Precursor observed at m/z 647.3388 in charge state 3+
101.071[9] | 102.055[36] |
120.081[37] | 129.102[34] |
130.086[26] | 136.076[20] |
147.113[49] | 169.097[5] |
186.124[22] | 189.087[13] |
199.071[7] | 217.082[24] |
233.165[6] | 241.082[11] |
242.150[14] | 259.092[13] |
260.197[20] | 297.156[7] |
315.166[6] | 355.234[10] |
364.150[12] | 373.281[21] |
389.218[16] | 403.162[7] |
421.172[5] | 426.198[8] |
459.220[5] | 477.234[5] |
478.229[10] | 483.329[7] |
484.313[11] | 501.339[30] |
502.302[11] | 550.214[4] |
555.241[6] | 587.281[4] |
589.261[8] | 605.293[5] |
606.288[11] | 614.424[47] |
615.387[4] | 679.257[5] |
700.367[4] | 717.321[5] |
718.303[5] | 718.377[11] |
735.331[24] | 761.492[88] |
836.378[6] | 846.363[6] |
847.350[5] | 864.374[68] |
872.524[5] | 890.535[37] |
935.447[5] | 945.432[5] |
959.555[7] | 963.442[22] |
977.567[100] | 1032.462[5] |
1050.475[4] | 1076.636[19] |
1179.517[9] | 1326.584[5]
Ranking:
1. GKEYQEEVSEFLQLIK - 99%
Mods: none | Chemical formula: C88H138N20O29 | Theoretical neutral mass: 1938.9939 Da | Error: +0.4 ppm | Matched intensity: 95% | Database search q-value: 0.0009 | Precursor neutral mass: 1938.995 Da
Annotation: 101.071 [imm(Q)], 102.055 [imm(E)], 120.081 [imm(F)], 129.102 [y1-H2O], 130.086 [y1-NH3], 136.076 [imm(Y)], 147.113 [y1], 169.097 [b2-NH3], 186.124 [b2], 189.087 [int(SE-CO)], 199.071 [int(SE-H2O)], 217.082 [int(SE)], 241.082 [int(EE-H2O)], 242.150 [int(LQ)], 259.092 [int(EE)], 260.197 [y2], 297.156 [b3-H2O], 315.166 [b3], 355.234 [int(LQL)], 364.150 [int(SEF)], 373.281 [y3], 389.218 [int(FLQ)], 403.162 [int(EYQ-H2O)], 421.172 [int(EYQ)], 477.234 [int(SEFL)], 478.229 [b4], 483.329 [y4-H2O], 484.313 [y4-NH3], 501.339 [y4], 502.302 [int(FLQL)], 550.214 [int(EYQE)], 589.261 [b5-NH3], 606.288 [b5], 614.424 [y5], 717.321 [b6-H2O], 718.303 [b6-NH3], 735.331 [b6], 761.492 [y6], 836.378 [a7], 846.363 [b7-H2O], 847.350 [b7-NH3], 864.374 [b7], 872.524 [y7-H2O], 890.535 [y7], 935.447 [a8], 945.432 [b8-H2O], 959.555 [y8-H2O], 963.442 [b8], 977.567 [y8], 1032.462 [b9-H2O], 1050.475 [b9], 1076.636 [y9], 1179.517 [b10], 1326.584 [b11]

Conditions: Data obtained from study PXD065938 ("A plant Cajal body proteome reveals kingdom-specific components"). organism=Nicotiana benthamiana. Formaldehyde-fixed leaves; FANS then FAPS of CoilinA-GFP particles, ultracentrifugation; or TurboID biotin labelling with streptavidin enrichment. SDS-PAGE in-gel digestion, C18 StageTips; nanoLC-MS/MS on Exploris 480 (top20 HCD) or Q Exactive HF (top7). Experimental condition: material: leaf; extract: streptavidin-enriched biotinylated proteins; treatment: biotin labelling; method: Q Exactive HF, top7; pooled peak list. Cleavage enzyme: trypsin. Where isotope peaks gave a fragment's charge, it was converted to its singly charged m/z.